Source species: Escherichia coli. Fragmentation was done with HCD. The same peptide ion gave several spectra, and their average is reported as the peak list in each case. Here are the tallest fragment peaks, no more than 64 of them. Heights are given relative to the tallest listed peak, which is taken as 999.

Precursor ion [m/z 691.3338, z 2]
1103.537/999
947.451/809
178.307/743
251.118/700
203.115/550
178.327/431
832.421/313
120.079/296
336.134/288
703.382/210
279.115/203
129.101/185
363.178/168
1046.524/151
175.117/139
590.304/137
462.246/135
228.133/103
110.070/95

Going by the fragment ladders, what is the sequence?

The precursor ion at m/z 691.3338 carries charge 2+, so its neutral mass is 1380.653 Da.

The y ions, taken from the C-terminus, build up from water plus a proton (19.018):
y1 175.117: +156.099 = R
y3 363.178: +188.061 = a gap that fits G + M, or S + T (order open)
y4 462.246: +99.068 = V
y5 590.304: +128.058 = Q
y6 703.382: +113.078 = L/I
y7 832.421: +129.039 = E
y8 947.451: +115.030 = D
y9 1046.524: +99.073 = V
y10 1103.537: +57.013 = G
Delta mass, final y ion to intact peptide (MH+): 278.12 = a gap that fits F + M (order open)

b ladder as read from the N-terminus, with a proton (1.007) as the base:
b2 279.115: +278.108 = a gap that fits D + Y, or F + M (order open)
b3 336.134: +57.019 = G

Together the steps give {278.108}GVDELQV{188.061}R, with each open stretch written as its mass. I and L are not distinguished.

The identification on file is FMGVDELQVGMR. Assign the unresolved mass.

The gap of 278.108 is FM, calculated 278.109.
The gap of 188.061 is GM, calculated 188.062.
Whole peptide: calculated 1380.653 Da, measured 1380.653.

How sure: confident
Fragment assignments:
* 1103.537 = y10
* 947.451 = y8
* 251.118 = a2
* 832.421 = y7
* 120.079 = imm F
* 336.134 = b3
* 703.382 = y6
* 279.115 = b2
* 363.178 = y3
* 1046.524 = y9
* 175.117 = y1
* 590.304 = y5
* 462.246 = y4
* 228.133 = internal QV